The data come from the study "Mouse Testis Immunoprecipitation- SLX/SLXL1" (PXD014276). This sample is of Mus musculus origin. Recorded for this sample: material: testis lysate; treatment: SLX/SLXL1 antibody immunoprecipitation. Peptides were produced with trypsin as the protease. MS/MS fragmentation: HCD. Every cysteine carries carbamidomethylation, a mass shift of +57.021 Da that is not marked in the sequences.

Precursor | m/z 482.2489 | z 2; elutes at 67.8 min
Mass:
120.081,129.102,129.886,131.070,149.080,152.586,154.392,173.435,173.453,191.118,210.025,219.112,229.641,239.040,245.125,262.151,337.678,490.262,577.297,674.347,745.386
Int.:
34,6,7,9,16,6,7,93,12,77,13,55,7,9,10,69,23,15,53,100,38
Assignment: AFAPSLDSR
P(correct): 0.99
Calculated monoisotopic mass: 962.4821 Da; Precursor error: +1.1 ppm; Intensity explained: 72%; Bond coverage: 5 of 8; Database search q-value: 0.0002; Organism: Mus musculus
Annotated peaks: 262.151: y2, 490.262: y4, 577.297: y5, 674.347: y6, 337.678: y6(2+), 745.386: y7, 219.112: b2, 245.125: y2-NH3, 191.118: a2, 120.081: imm F